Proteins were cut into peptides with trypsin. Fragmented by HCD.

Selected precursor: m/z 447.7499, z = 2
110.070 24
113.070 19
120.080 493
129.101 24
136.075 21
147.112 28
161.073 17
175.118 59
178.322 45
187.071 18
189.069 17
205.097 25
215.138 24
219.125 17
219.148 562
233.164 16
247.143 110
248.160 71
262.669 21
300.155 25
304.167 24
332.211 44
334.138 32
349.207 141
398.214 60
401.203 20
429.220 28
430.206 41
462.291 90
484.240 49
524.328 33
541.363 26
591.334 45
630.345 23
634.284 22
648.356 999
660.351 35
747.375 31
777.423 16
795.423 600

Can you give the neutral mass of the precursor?
Take the m/z, subtract 1.00728, multiply what remains by 2, and you get 893.485 Da.

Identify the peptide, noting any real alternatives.
- VFGEITTK (almost certain)

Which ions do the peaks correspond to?
y1 +K: 147.112
y2 +T: 248.160
y3 +T: 349.207
y4 +I: 462.291
y5 +E: 591.334
y6 +G: 648.356
y7 +F: 795.423
y7 2+: 398.214
b2 +VF: 247.143
b3 +G: 304.167
y1-H2O: 129.101
y6-H2O: 630.345
a2: 219.148
int. GE: 187.071
int. FG: 205.097
int. IT: 215.138
int. GEI: 300.155
int. FGE: 334.138
int. GEIT: 401.203
Imm-F: 120.080

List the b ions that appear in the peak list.
b2 and b3.

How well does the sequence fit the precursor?
Calculated m/z: 447.7502; error: -0.7 ppm.